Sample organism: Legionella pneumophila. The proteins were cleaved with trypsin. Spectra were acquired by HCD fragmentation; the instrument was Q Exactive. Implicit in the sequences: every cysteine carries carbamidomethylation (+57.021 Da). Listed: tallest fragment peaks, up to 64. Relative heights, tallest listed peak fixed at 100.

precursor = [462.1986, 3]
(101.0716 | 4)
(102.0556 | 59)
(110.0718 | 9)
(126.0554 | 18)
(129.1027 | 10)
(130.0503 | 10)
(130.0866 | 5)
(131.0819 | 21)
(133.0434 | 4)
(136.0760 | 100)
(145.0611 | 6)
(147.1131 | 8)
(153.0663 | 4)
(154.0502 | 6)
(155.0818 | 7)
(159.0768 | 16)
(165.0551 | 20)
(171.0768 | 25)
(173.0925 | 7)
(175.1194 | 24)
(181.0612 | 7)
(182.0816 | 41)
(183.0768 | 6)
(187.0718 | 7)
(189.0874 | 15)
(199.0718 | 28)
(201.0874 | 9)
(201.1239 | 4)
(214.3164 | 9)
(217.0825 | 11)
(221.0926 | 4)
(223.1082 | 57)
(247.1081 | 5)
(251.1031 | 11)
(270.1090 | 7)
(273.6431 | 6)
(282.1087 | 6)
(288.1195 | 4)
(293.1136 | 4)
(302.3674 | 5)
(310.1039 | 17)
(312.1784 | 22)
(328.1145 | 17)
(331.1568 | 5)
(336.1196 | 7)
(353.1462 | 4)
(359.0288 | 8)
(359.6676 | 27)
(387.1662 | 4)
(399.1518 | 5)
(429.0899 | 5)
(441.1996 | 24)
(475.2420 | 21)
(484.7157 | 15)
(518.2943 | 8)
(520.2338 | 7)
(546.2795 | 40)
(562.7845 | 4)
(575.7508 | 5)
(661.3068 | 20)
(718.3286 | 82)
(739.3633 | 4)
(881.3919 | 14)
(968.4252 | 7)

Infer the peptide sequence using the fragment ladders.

Precursor: m/z 462.1986; charge: 3+; neutral mass: 1383.574 Da.

y ladder from the C-terminus, baseline water + proton = 19.018:
y1 175.1194: +156.1016 = R
y2 312.1784: +137.0590 = H
y3 475.2420: +163.0636 = Y
y4 546.2795: +71.0375 = A
y5 661.3068: +115.0273 = D
y6 718.3286: +57.0218 = G
y7 881.3919: +163.0633 = Y
y8 968.4252: +87.0333 = S
Taking the last y ion from MH+ leaves 416.16 = an unresolved gap

What the steps support is [416.16 Da]SYGDAYHR; they leave the rest open.

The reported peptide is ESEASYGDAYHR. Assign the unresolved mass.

ESEA accounts for the 416.16 gap (calc. 416.154).
Calculated mass 1383.569 Da; observed 1383.574 Da.

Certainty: confident
Annotation: 102.0556: a1; 110.0718: imm H; 131.0819: int. AS-CO; 136.0760: imm Y; 159.0768: int. AS; 173.0925: int. EA-CO; 175.1194: y1; 183.0768: int. EA-H2O; 187.0718: int. DA; 189.0874: a2; 199.0718: b2-H2O; 201.0874: int. EA; 217.0825: b2; 221.0926: int. YG; 223.1082: int. SY-CO; 251.1031: int. SY; 270.1090: int. SEA-H2O; 273.6431: y4++; 288.1195: int. SEA; 312.1784: y2; 328.1145: b3-H2O; 331.1568: y5++; 336.1196: int. YGD; 359.6676: y6++; 399.1518: b4-H2O; 441.1996: y7++; 475.2420: y3; 484.7157: y8++; 520.2338: y9++; 546.2795: y4; 575.7508: y10-H2O++; 661.3068: y5; 718.3286: y6; 881.3919: y7; 968.4252: y8